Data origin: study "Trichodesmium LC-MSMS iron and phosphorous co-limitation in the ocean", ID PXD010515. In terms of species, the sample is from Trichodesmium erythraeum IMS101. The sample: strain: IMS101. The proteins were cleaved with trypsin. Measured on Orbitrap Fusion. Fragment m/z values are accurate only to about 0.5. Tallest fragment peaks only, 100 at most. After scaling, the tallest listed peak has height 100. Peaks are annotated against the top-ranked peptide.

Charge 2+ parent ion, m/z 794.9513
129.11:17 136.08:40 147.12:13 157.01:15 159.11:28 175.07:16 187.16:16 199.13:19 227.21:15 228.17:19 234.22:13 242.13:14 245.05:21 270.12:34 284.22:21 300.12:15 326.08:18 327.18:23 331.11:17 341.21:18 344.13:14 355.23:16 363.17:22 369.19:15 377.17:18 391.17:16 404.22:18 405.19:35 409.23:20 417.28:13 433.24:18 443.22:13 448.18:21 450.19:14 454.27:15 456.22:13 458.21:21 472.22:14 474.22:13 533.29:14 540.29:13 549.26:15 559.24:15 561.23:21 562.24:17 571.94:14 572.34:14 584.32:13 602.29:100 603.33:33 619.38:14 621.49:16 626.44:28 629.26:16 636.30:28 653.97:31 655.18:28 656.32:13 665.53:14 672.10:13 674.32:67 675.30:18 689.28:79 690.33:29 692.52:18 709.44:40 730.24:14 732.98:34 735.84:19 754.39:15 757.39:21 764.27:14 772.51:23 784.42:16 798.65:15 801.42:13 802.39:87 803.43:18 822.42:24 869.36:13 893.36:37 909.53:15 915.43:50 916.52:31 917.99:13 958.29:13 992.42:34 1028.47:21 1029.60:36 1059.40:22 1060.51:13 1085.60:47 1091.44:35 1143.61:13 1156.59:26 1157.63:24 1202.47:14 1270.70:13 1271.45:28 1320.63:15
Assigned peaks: y6+ 602.29, y8+ 802.39, y7+ 689.28, b7+ 674.32, y9+ 915.43, y11+ 1085.60, Y immonium 136.08, a4+ 405.19, b3+ 270.12, y6+ M+1 603.33, y9+ M+1 916.52, y7+ M+1 690.33, y12+ 1156.59, y12+ M+1 1157.63, y10+ 1028.47, b6+ 561.23, y9++ 458.21, b4+ 433.24, b7+ M+1 675.30, y4+ 404.22, y8+ M+1 803.43, a2+ or y1-H2O+ 129.11, b2+ 157.01, a6+ 533.29, a3+ 242.13, y1+ 147.12
Candidates: {"GVIYAGLIISPTGEAK": "99%"}
Mods: none
Calculated monoisotopic mass: 1587.8872 Da
Precursor error: +0.5 ppm
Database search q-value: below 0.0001
From protein: Phosphoribosylamine--glycine ligase (purD, Q115R3)
Observed mass: 1587.888 Da